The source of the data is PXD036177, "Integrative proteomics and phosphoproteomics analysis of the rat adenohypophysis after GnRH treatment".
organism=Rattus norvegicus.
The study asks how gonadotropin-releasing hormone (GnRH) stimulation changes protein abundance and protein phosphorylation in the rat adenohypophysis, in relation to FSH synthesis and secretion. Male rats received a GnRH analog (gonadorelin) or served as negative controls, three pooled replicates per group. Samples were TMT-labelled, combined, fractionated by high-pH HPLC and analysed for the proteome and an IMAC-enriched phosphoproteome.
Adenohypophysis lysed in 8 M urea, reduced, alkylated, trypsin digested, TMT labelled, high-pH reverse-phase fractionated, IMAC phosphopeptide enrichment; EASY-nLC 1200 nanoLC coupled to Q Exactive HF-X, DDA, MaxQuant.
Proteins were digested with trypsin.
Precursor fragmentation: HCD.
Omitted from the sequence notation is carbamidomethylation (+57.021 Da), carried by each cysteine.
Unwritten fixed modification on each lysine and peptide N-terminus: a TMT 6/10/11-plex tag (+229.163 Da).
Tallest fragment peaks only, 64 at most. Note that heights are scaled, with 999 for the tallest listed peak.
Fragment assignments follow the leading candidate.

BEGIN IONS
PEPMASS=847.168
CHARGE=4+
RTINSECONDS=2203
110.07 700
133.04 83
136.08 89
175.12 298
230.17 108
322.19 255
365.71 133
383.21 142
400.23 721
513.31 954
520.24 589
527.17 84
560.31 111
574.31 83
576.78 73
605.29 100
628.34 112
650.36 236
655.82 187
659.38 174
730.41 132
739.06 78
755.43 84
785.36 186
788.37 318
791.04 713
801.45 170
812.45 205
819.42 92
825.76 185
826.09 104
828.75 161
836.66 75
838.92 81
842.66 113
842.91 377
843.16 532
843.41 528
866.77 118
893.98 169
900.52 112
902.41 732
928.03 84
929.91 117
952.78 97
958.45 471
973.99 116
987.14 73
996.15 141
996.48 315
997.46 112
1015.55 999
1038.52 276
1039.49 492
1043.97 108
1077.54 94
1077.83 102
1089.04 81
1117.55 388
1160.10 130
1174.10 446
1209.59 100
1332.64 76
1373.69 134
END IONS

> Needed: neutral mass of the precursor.
Taking the proton mass 1.00728 off the m/z and then multiplying by 4 gives 3384.643 Da.

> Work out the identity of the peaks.
y1 = 175.12, y3 = 400.23, y4 = 513.31, y5 = 628.34, y6 = 788.37, y7 = 902.41, y8 = 1039.49, y8++ = 520.24, y9++ = 576.78, y10 = 1209.59, y10++ = 605.29, y11++ = 655.82, y17++ = 1043.97, y19+++ = 791.04, b3 = 560.31, b4 = 659.38, b5 = 730.41, b6 = 801.45, b7 = 900.52, b8 = 1015.55, b10++ = 650.36, b12++ = 755.43, b13++ = 812.45, b14++ = 893.98, b15++ = 973.99, b16++ = 1038.52, b17++ = 1089.04, b18++ = 1117.55, b19++ = 1174.10, b20+++ = 828.75, b21+++ = 866.77, b23+++ = 958.45, b24+++ = 996.15, y3-NH3 = 383.21, y15-H2O++ = 929.91, precursor-H2O++++ = 842.66, precursor-NH3++++ = 842.91, internal HNCD = 527.17, H immonium = 110.07, C(cam) immonium = 133.04, Y immonium = 136.08, tag ion = 230.17, precursor-NH3++++ isotope = 843.16, precursor-NH3++++ 2nd isotope = 843.41, b24+++ isotope = 996.48

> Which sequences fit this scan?
GICVAAVDQRPINYCETGLHNCDIPQR (confident)

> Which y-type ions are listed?
y1, y3, y4, y5, y6, y7, y8, y9, y10, y11, y17 and y19.

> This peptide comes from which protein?
Nidogen 1 (Nid1, F1LM84), residues 747 to 773.